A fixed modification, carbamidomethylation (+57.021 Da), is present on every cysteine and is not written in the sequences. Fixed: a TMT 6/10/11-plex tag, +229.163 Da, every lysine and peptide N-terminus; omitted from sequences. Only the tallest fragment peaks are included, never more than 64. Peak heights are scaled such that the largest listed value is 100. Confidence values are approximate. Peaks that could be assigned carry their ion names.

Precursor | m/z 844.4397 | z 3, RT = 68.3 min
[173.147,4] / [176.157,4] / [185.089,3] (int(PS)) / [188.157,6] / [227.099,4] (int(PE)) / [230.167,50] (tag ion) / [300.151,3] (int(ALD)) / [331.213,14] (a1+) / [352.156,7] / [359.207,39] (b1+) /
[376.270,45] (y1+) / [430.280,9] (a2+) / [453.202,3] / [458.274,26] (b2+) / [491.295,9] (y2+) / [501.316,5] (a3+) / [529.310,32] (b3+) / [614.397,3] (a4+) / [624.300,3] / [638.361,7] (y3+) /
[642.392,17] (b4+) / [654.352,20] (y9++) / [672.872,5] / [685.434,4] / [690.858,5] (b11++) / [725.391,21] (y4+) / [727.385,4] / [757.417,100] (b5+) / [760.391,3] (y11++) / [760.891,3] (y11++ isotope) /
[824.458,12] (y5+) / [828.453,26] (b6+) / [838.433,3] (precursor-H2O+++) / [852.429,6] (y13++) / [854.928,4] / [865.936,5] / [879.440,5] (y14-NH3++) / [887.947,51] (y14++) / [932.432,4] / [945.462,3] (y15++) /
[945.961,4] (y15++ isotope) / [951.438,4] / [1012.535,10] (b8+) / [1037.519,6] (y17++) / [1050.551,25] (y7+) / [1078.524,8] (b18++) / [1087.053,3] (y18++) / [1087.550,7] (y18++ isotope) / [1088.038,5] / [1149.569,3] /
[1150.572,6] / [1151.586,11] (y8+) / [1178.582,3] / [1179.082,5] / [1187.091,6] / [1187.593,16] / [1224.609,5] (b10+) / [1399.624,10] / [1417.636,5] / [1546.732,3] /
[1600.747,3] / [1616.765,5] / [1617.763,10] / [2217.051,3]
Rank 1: EVALDAPSPDRTPEVSFDK 99%
Mods: only the fixed ones; Theoretical neutral mass: 2530.3321 Da; Error: -13.7 ppm; Share of listed intensity explained: 81%; Backbone bonds with an ion: 15 of 18; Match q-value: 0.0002; From protein: Complex I intermediate-associated protein 30, mitochondrial (Ndufaf1, Q9CWX2); Organism: Mus musculus; Neutral mass: 2530.297 Da; Order taken from the database: P7-S8, P9-D10, P13-E14

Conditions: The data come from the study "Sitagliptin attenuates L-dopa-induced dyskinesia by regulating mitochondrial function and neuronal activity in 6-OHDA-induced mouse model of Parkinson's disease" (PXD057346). This one is from Mus musculus. Sample conditions: run type: fraction series; material: striatum; mixed conditions: vehicle + L-dopa and sitagliptin + L-dopa; fraction: fraction 11. Proteolysis was carried out with trypsin. The instrument was Orbitrap Exploris 240, and the fragmentation method was HCD.